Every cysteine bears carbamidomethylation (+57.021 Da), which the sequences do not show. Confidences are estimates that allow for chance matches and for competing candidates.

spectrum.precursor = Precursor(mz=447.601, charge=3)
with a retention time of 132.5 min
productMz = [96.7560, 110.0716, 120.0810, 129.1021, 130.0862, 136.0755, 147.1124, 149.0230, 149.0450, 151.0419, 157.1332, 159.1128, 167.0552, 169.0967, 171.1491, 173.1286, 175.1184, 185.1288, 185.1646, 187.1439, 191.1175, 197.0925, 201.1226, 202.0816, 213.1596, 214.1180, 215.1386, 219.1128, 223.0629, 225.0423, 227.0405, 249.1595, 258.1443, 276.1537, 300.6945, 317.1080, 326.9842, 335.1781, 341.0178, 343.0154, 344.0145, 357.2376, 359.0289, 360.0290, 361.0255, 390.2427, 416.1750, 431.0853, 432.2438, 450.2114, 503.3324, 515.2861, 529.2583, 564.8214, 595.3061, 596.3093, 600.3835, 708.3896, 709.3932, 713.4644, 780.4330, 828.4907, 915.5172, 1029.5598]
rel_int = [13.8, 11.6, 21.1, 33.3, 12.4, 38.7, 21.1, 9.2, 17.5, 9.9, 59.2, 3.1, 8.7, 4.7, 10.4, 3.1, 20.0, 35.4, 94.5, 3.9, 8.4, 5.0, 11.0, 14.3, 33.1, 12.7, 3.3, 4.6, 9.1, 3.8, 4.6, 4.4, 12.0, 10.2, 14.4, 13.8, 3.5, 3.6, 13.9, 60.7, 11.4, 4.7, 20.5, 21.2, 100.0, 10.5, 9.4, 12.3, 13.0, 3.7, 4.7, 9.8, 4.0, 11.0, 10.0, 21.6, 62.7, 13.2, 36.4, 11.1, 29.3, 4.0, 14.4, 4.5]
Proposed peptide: LVVNSDIPLSKR, 99%
Elemental formula: C59H105N17O18
Backbone bonds with an ion: 9 of 11
Protein match: Large ribosomal subunit protein eL22 (TRIADDRAFT_18459, B3RI65)
Peak identities:
175.12	y1
185.16	a2
213.16	b2
300.69	y5^2
317.11	int. NSD
357.24	y6^2
390.24	y3
416.18	int. VNSD
503.33	y4
515.29	y9^2
564.82	y10^2
600.38	y5
713.46	y6
828.49	y7
915.52	y8
1029.56	y9

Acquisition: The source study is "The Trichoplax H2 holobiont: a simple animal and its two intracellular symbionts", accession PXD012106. The origin of the sample is Trichoplax sp. H2. Experimental condition: material: whole animals. Digestion: trypsin. Instrument: Q Exactive, HCD.